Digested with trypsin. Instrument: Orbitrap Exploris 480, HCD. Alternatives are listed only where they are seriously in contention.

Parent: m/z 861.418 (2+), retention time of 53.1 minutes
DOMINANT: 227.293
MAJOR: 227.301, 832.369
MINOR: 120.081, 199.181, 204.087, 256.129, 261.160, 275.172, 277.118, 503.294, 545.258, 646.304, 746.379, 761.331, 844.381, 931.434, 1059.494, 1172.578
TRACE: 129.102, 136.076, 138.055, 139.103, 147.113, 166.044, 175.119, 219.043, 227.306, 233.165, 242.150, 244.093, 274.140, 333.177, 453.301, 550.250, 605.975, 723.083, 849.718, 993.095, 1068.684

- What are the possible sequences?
  1. SSVFELQVADTPDGEK (0.99)

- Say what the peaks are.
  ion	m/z
y1	147.113
y3	333.177
y5	545.258
y6	646.304
y7	761.331
y8	832.369
y9	931.434
y10	1059.494
y11	1172.578
b3	274.140
b5	550.250
y1-H2O	129.102
b3-H2O	256.129
Imm-F	120.081

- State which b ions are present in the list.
  b3 and b5.

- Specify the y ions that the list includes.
  y1, y3, y5, y6, y7, y8, y9, y10 and y11.